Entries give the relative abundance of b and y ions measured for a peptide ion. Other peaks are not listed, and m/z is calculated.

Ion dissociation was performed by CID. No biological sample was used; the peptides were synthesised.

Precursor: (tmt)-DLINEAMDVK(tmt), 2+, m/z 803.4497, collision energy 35
345.1971;22 b1
376.2757;24 y1
458.2812;28 b2
475.3441;100 y2
571.3653;32 b3
590.3711;14 y3
685.4082;15 b4
721.4116;15 y4
792.4487;21 y5
814.4508;19 b5
885.4879;17 b6
921.4913;10 y6
1016.5284;10 b7
1035.5342;37 y7
1131.5553;96 b8
1148.6183;16 y8
1230.6238;16 b9
1261.7024;16 y9

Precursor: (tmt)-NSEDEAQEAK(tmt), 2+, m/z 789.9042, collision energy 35
344.2131;6 b1
376.2757;23 y1
431.2452;23 b2
447.3128;34 y2
452.7505;1 y6 2+
560.2878;20 b3
574.7853;2 y8 2+
576.3555;11 y3
618.3013;4 y9 2+
675.3147;100 b4
704.4140;17 y4
775.4511;18 y5
804.3573;20 b5
875.3944;21 b6
904.4937;67 y6
1003.4530;15 b7
1019.5207;29 y7
1132.4956;25 b8
1148.5632;5 y8
1203.5327;11 b9
1235.5953;13 y9

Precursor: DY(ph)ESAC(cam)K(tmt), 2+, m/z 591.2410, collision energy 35
359.0639;27 b2
376.2757;63 y1
412.2127;5 y5 2+
488.1065;35 b3
533.7275;19 y6 2+
536.3064;100 y2
575.1385;43 b4
607.3435;27 y3
646.1756;34 b5
694.3755;37 y4
806.2062;24 b6
823.4181;25 y5
1066.4478;2 y6

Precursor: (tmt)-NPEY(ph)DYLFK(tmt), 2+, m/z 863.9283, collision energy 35
344.2131;43 b1
376.2757;36 y1
441.2659;2 b2
523.3442;36 y2
570.3085;9 b3
636.4282;22 y3
643.7990;1 y7 2+
692.3254;13 y8 2+
799.4915;100 y4
813.3381;16 b4
914.5185;12 y5
928.3651;55 b5
1091.4285;10 b6
1157.5481;15 y6
1204.5125;20 b7
1286.5907;7 y7
1351.5809;18 b8
1383.6436;76 y8

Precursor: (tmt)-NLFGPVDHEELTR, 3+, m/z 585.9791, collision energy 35
175.1190;5 y1
276.1666;4 y2
344.2131;10 b1
389.2507;18 y3
392.7010;68 y6 2+
450.2145;25 y7 2+
457.2972;31 b2
499.7487;2 y8 2+
518.2933;54 y4
548.2751;29 y9 2+
555.3007;39 b8 2+
604.3656;39 b3
619.8220;31 b9 2+
647.3359;78 y5
650.3200;10 y11 2+
661.3871;100 b4
684.3433;42 b10 2+
706.8621;8 y12 2+
740.8853;21 b11 2+
758.4398;2 b5
784.3948;48 y6
791.4092;13 b12 2+
857.5082;30 b6
899.4218;52 y7
972.5352;71 b7
998.4902;11 y8
1095.5430;4 y9
1109.5941;1 b8
1152.5643;5 y10

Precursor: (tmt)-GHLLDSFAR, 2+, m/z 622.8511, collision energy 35
287.1917;4 b1
325.7130;1 b4 2+
383.2265;5 b5 2+
393.2245;2 y3
424.2506;9 b2
426.7425;7 b6 2+
479.7589;2 y8 2+
480.2565;100 y4
500.2767;3 b7 2+
535.7952;4 b8 2+
537.3347;11 b3
595.2834;5 y5
650.4187;8 b4
708.3675;7 y6
765.4457;91 b5
821.4516;8 y7
852.4777;3 b6
958.5105;6 y8
999.5461;5 b7
1070.5833;13 b8